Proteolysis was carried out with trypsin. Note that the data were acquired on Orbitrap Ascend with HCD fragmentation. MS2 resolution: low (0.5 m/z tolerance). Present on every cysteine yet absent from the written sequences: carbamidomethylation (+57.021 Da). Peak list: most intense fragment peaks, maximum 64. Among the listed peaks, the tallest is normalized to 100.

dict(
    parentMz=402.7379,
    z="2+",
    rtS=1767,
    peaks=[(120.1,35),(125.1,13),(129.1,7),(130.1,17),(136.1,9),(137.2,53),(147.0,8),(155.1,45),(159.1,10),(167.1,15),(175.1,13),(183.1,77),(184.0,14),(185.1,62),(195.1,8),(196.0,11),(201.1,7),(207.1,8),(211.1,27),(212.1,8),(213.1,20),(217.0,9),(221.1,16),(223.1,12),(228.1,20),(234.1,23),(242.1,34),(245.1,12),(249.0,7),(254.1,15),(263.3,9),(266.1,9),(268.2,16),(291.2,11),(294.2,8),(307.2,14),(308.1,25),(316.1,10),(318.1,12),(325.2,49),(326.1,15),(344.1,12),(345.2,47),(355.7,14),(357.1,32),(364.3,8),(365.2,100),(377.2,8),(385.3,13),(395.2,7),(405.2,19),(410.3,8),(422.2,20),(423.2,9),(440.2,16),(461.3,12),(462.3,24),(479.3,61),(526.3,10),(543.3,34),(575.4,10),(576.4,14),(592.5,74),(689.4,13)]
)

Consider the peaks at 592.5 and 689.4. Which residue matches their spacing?
The residue matching the gap of 96.9 is proline (P), residue mass 97.1.

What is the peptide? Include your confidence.
* DPLNPIK[Label:13C(6)15N(2)] (0.99)

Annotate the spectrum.
mz,ion
365.2,y3
592.5,y5
185.1,a2
479.3,y4
137.2,y1-H2O
345.2,y6^2+
155.1,y1
308.1,b3-H2O
462.3,y4-NH3
213.1,b2
422.2,b4-H2O
440.2,b4
268.2,y2
689.4,y6
575.4,y5-NH3
195.1,b2-H2O

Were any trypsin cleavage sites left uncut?
None present.

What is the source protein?
Inorganic pyrophosphatase (PPA1, Q15181), residues 64 to 70.

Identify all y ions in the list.
y1, y2, y3, y4, y5 and y6.

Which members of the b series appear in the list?
b2 and b4.